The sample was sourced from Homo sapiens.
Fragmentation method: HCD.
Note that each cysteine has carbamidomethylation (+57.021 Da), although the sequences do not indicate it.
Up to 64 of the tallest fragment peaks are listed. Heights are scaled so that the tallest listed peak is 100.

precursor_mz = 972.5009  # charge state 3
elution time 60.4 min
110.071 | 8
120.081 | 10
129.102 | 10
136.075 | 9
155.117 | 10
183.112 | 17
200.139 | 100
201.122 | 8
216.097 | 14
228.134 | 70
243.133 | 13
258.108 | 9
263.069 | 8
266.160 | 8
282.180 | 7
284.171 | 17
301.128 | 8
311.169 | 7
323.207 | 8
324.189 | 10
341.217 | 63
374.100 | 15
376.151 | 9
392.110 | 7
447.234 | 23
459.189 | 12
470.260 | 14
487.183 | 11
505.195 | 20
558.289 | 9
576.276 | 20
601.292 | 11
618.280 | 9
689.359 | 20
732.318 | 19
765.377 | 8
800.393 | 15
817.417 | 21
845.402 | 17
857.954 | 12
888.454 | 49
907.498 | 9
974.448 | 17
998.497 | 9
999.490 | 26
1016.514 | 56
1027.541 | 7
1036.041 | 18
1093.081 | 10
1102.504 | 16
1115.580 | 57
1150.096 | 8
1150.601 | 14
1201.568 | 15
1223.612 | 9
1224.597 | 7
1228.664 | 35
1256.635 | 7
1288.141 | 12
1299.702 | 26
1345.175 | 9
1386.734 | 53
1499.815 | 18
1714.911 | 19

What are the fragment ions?
110.071 Imm-H; 129.102 y1-H2O+; 136.075 Imm-Y; 183.112 int. LS-H2O; 200.139 a2+; 201.122 int. LS; 216.097 int. SQ; 228.134 b2+; 243.133 int. LE; 258.108 int. EQ; 263.069 int. M[Oxidation]D; 266.160 y2-H2O+; 284.171 y2+; 301.128 int. YH; 323.207 b3-H2O+; 324.189 b3-NH3+; 341.217 b3+; 374.100 int. EM[Oxidation]D-H2O; 376.151 int. M[Oxidation]DI; 392.110 int. EM[Oxidation]D; 447.234 y3+; 470.260 b4+; 505.195 int. LEM[Oxidation]D; 558.289 y9++; 576.276 y4+; 689.359 y5+; 732.318 b6+; 800.393 y6-NH3+; 817.417 y6+; 845.402 b7+; 857.954 y15++; 888.454 y7+; 907.498 y16++; 974.448 b8+; 998.497 y8-H2O+; 999.490 y8-NH3+; 1016.514 y8+; 1036.041 y18++; 1102.504 b9+; 1115.580 y9+; 1150.096 y20++; 1150.601 y20++ M+1; 1201.568 b10+; 1223.612 y21++; 1228.664 y10+; 1288.141 y22++; 1299.702 y11+; 1386.734 y12+; 1499.815 y13+; 1714.911 y15+

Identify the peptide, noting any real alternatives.
NLLEM[Oxidation]DIEQVSQLSALVQAQLEYHK [high]

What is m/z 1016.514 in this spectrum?
mz=1016.514; ion=y8+; description=the last 8 residues (QAQLEYHK), charge 1+

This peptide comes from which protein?
Endophilin-A1 (SH3GL2, Q99962), residues 203 to 227.